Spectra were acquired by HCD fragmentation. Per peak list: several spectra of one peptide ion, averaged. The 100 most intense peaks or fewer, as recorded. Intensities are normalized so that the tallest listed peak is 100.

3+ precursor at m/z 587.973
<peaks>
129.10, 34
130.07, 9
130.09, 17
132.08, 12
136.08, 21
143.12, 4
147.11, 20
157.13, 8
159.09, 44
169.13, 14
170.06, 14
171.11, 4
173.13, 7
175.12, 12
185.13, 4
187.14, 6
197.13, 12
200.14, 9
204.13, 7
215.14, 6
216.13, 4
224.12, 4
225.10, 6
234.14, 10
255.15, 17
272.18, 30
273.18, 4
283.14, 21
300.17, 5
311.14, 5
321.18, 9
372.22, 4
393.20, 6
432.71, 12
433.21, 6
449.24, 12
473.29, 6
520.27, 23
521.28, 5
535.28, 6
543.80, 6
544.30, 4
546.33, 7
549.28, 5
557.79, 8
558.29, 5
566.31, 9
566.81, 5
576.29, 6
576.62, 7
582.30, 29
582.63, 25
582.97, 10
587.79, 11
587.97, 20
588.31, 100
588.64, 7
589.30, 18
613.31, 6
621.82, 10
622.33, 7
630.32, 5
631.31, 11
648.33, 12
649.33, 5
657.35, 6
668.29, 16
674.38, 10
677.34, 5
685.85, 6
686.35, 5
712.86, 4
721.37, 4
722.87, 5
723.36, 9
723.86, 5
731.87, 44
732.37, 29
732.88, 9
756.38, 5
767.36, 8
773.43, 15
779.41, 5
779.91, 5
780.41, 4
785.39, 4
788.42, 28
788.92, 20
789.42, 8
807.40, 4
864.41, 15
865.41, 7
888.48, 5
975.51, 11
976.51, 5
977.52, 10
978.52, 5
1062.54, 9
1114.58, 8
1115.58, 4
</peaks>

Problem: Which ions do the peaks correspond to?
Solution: 147.11 (y1 +K), 234.14 (y2 +S), 321.18 (y3 +S), 449.24 (y5 +GA), 520.27 (y6 +A), 648.33 (y7 +Q), 785.39 (y8 +H), 393.20 (y8++), 731.87 (y14++), 788.42 (y15++ +L), 300.17 (b2 +WL), 977.52 (b8), 1114.58 (b9 +H), 557.79 (b9++), 621.82 (b10++ +Q), 657.35 (b11++ +A), 685.85 (b12++ +G), 721.37 (b13++ +A), 129.10 (y1-H2O), 130.09 (y1-NH3), 216.13 (y2-H2O), 630.32 (y7-H2O), 631.31 (y7-NH3), 722.87 (y14-H2O++), 723.36 (y14-NH3++), 779.41 (y15-H2O++), 779.91 (y15-NH3++), 549.28 (b9-NH3++), 613.31 (b10-NH3++), 677.34 (b12-NH3++), 712.86 (b13-NH3++), 756.38 (b14-NH3++), 272.18 (a2), 582.30 (parent-NH3+++), 587.97 (parent+++), 225.10 (int(SH)), 159.09 (Imm-W), 273.18 (a2 M+1), 521.28 (y6 M+1), 558.29 (b9++ M+1), 582.63 (parent-NH3+++ M+1), 582.97 (parent-NH3+++ M+2), 622.33 (b10++ M+1), 649.33 (y7 M+1), 686.35 (b12++ M+1), 723.86 (y14-NH3++ M+1), 732.37 (y14++ M+1), 732.88 (y14++ M+2), 780.41 (y15-NH3++ M+1), 788.92 (y15++ M+1), 789.42 (y15++ M+2), 978.52 (b8 M+1), 1115.58 (b9 M+1)

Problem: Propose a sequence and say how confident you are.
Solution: WLSLRSFSHQAGASSK, 0.99

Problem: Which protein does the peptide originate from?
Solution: Small ribosomal subunit protein uS7 (rpsG, P02359), residues 156 to 171.

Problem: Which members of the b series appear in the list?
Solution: b2, b8, b9, b10, b11, b12 and b13.

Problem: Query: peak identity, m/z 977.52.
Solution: The ion observed at m/z 977.52 is b8. It represents the first 8 residues (WLSLRSFS), charge 1+.

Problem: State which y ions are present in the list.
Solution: y1, y2, y3, y5, y6, y7, y8, y14 and y15.